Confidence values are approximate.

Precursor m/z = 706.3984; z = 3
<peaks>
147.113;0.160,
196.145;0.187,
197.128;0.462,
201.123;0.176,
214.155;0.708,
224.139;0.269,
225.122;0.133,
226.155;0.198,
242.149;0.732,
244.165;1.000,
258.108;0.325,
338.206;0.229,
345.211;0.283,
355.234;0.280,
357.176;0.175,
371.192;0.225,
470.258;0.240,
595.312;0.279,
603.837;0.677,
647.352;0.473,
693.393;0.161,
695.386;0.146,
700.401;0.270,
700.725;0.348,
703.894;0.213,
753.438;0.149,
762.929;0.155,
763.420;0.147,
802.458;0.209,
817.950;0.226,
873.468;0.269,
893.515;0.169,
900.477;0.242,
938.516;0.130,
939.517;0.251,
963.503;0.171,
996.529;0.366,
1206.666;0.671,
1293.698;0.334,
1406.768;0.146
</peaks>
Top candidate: QLIQEVLSPLGHNLMVTPK (very high)
PTMs: none; Chemical formula: C95H161N25O27S; Monoisotopic mass: 2116.1714 Da; Precursor error: +0.9 ppm; Explained intensity: 85%; Backbone bonds with an ion: 11 of 18; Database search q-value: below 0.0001; Species: Bacillus atrophaeus; Precursor neutral mass: 2116.173 Da
Assignments:
- 147.113: y1
- 201.123: int LS
- 214.155: a2
- 224.139: b2-H2O
- 225.122: b2-NH3
- 226.155: y2-H2O
- 242.149: b2
- 244.165: y2
- 258.108: int QE
- 338.206: b3-NH3
- 345.211: y3
- 355.234: b3
- 357.176: int QEV
- 371.192: int IQE
- 470.258: y8++
- 595.312: b5-NH3
- 603.837: y11++
- 647.352: y12++
- 693.393: b6-H2O
- 695.386: y13-NH3++
- 700.401: p-H2O+++
- 700.725: p-NH3+++
- 703.894: y13++
- 762.929: b14-H2O++
- 763.420: b14-NH3++
- 817.950: y15++
- 873.468: y16-NH3++
- 893.515: b8-H2O
- 938.516: y17++
- 996.529: y9
- 1206.666: y11
- 1293.698: y12

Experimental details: The sample was sourced from Bacillus atrophaeus ATCC 9372. Sample conditions: strain: ATCC 9372; material: spores; extract: SDS-PAGE single band, trypsin digest. Peptides were produced with trypsin as the protease. MS instrument: Q Exactive HF.